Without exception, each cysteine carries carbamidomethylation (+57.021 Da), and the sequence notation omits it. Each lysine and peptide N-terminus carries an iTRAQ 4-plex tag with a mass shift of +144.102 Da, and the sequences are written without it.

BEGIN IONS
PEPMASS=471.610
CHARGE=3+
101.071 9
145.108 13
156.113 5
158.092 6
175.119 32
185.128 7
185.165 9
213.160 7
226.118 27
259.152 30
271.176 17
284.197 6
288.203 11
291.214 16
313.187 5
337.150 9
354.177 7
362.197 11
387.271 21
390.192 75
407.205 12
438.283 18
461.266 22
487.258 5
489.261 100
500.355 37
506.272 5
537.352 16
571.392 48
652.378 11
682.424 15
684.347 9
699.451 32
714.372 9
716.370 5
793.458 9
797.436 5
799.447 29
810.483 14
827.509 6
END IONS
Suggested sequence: NMVPQQALVIR (confidence 99%)
Modifications: only the fixed ones
Theoretical neutral mass: 1411.8091 Da
Matched intensity: 79%
Cleavages seen: 10 of 10
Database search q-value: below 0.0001
Precursor neutral mass: 1411.808 Da
Order taken from the database: none
Fragment annotation: b3 (489.26) | b2 (390.19) | y5 (571.39) | y4 (500.36) | y6 (699.45) | y1 (175.12) | b1 (259.15) | int. PQ (226.12) | a3 (461.27) | y3 (387.27) | y2-NH3 (271.18) | y6-NH3 (682.42) | y7-NH3 (810.48) | whole tag (145.11) | y2 (288.20) | a2 (362.20) | int. LV-CO (185.17) | immonium Q (101.07) | b5 (714.37) | int. PQQ (354.18) | int. LV (213.16) | int. AL (185.13) | y7 (827.51) | y1-NH3 (158.09) | int. ALV (284.20) | int. QAL (313.19)

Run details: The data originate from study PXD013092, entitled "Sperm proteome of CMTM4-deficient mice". Sample organism: Mus musculus. Sample details: material: sperm; itraq mix: Cmtm4 knockout and wild type. The protein sample was treated with trypsin for digestion. Source instrument: Q Exactive.